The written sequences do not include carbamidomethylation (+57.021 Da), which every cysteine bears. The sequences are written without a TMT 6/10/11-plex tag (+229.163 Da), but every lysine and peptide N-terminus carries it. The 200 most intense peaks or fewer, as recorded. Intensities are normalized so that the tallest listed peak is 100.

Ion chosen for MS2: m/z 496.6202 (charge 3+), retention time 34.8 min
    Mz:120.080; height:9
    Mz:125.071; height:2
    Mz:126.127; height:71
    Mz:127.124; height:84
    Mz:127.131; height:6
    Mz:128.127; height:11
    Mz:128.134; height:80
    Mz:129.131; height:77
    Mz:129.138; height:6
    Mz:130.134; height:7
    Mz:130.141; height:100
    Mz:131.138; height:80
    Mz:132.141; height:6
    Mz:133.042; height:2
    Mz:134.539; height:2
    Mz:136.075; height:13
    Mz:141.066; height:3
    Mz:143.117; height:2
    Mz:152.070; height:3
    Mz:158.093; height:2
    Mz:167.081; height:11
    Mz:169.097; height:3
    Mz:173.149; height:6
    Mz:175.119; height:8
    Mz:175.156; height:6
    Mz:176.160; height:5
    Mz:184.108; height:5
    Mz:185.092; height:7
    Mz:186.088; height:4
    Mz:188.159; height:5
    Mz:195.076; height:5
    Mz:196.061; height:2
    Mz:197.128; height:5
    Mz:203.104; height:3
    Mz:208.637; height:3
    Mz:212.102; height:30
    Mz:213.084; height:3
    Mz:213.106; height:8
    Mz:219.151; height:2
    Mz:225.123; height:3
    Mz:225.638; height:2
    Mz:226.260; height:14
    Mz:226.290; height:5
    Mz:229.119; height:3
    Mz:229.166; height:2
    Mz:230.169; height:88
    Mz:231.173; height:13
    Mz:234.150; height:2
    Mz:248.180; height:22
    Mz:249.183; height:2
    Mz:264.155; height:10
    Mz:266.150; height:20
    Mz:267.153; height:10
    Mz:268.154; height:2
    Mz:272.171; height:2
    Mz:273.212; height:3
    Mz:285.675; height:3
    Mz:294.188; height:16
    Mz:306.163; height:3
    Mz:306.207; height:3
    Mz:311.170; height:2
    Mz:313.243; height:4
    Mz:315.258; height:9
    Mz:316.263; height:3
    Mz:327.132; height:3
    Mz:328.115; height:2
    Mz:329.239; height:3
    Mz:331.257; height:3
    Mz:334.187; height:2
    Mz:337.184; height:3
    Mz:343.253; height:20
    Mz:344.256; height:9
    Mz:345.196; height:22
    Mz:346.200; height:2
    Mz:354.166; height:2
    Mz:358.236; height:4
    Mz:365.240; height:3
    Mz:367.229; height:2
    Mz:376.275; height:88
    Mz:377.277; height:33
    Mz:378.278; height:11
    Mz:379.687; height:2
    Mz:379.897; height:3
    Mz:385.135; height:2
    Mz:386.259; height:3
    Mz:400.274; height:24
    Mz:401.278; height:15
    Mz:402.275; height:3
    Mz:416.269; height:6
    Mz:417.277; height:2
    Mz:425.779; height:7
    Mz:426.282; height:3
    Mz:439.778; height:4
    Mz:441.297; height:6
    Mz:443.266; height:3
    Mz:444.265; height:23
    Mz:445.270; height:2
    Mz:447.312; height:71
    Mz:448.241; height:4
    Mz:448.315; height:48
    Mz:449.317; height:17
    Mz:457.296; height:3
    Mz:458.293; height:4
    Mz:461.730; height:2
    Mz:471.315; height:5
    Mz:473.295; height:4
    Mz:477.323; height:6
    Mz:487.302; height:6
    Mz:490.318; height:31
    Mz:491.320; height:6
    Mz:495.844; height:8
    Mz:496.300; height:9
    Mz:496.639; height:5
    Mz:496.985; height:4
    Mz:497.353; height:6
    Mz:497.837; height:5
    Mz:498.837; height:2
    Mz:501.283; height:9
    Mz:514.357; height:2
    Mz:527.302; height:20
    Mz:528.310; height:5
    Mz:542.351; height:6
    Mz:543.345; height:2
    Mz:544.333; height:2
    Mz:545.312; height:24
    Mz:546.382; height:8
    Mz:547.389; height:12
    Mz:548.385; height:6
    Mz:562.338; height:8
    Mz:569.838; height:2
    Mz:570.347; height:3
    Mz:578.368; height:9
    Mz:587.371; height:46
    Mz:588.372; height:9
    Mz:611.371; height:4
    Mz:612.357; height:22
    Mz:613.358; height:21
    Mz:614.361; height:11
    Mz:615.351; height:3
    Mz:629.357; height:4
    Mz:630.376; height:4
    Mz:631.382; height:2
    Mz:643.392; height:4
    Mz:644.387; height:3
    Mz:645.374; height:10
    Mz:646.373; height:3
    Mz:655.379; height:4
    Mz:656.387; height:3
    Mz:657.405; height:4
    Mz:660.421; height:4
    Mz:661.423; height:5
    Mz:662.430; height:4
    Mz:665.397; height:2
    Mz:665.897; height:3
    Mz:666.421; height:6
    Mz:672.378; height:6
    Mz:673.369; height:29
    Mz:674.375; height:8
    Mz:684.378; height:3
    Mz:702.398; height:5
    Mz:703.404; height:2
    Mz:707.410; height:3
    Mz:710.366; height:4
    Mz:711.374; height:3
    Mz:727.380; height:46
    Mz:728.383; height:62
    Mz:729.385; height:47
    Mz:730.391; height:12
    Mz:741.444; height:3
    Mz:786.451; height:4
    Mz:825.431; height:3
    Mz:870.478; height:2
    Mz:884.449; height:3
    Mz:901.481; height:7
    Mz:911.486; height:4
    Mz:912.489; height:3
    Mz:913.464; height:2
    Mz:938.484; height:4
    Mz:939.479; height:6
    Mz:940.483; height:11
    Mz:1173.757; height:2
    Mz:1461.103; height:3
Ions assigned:
y1 376.275
y2 490.318
y3 587.371
y3^2 294.188
y4 702.398
b1 345.196
b2 444.265
b3 545.312
b4 673.369
b5 786.451
b6 901.481
y2-17 473.295
y3-17 570.347
y3-17^2 285.675
b3-18 527.302
b6-17 884.449
a2 416.269
a4 645.374
int. DPN 327.132
intact tag 230.169
reporter 126.127
reporter 127.124
reporter 127.131
reporter 128.127
reporter 128.134
reporter 129.131
reporter 129.138
reporter 130.134
reporter 130.141
reporter 131.138
reporter isotope 132.141
intact tag isotope 231.173
b1 isotope 346.200
y1 isotope 377.277
y1 2nd isotope 378.278
a2 isotope 417.277
b2 isotope 445.270
y2 isotope 491.320
b3-18 isotope 528.310
y3 isotope 588.372
a4 isotope 646.373
b4 isotope 674.375
y4 isotope 703.404
Candidate sequences:
  DVTQLDPNK 99%
Formula: C59[13C]8H112N14[15N]2O21 | Calculated monoisotopic mass: 1486.8397 Da | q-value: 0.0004

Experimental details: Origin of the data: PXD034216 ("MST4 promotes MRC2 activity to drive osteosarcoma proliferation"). Sample: Homo sapiens. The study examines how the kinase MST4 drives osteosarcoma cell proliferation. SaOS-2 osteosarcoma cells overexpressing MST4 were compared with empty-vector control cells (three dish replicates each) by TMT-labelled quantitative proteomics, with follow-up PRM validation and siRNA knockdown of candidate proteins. The sample: strain: SaOS-2; material: osteosarcoma cells; tmt mix: MST4 overexpression and empty vector control, three replicates each. Protease for the digest: trypsin. Fragment spectra were generated by HCD and measured on Orbitrap Fusion.